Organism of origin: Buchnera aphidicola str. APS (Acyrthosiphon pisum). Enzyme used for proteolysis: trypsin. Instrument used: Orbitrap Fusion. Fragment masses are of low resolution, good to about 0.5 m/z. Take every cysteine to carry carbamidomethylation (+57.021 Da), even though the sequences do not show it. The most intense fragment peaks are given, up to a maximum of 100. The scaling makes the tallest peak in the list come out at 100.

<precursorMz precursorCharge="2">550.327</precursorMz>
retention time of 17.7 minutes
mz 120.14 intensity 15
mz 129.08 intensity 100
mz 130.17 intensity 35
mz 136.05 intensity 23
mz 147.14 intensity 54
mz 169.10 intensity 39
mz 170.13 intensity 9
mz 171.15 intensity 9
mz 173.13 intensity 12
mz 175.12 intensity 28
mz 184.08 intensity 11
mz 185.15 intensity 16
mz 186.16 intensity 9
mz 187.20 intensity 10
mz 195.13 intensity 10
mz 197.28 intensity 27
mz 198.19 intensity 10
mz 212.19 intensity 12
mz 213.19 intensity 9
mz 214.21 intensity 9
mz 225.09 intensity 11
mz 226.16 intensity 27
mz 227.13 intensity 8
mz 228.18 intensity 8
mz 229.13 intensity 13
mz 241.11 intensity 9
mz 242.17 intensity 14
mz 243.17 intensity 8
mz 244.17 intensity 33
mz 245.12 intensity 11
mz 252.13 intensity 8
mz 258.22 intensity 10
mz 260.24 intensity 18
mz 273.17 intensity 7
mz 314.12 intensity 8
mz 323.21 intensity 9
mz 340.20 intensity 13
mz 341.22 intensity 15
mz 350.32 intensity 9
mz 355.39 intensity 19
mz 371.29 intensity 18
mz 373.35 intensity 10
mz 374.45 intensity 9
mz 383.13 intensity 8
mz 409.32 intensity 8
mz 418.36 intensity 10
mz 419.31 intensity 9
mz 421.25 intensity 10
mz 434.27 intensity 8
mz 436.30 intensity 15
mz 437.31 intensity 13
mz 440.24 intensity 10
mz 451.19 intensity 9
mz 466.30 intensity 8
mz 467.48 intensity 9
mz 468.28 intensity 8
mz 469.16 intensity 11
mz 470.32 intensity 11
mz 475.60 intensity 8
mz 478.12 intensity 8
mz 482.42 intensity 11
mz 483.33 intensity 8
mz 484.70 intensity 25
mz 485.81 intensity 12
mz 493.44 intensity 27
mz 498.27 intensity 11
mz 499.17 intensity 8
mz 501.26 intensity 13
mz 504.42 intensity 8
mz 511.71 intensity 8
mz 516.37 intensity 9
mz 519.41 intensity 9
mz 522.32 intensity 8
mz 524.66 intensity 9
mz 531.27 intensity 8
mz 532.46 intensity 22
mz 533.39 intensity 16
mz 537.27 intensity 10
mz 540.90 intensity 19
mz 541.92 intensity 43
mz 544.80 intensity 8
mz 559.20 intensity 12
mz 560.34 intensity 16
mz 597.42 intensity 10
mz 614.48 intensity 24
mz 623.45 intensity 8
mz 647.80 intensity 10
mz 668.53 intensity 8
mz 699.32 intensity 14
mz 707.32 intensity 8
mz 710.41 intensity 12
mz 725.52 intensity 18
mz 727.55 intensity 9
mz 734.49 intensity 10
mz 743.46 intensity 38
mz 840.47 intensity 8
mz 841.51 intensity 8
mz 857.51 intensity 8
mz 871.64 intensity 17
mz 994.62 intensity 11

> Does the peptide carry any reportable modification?
None.

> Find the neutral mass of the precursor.
First m/z − 1.00728, then × 2: 1098.639 Da.

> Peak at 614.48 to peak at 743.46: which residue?
The two peaks differ by 128.98; this matches glutamate (E), residue mass 129.04.

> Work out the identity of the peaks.
y1 +K = 147.14 | y2 +L = 260.24 | y3 +L = 373.35 | y5 +IQ = 614.48 | y6 +E = 743.46 | y7 +K = 871.64 | y7(2+) = 436.30 | b2 +NN = 229.13 | b7 = 840.47 | y1-H2O = 129.08 | y5-NH3 = 597.42 | y6-H2O = 725.52 | b2-NH3 = 212.19 | b3-NH3 = 340.20 | b6-NH3 = 710.41

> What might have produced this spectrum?
NNKEIQLLK
Certainty: 0.99

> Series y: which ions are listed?
y1, y2, y3, y5, y6 and y7.

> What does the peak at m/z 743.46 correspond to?
The ion y6 accounts for m/z 743.46: the last 6 residues (EIQLLK), charge 1+.

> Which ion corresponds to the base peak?
m/z 129.08 corresponds to y1-H2O, i.e. the last residue (K), charge 1+ after loss of water.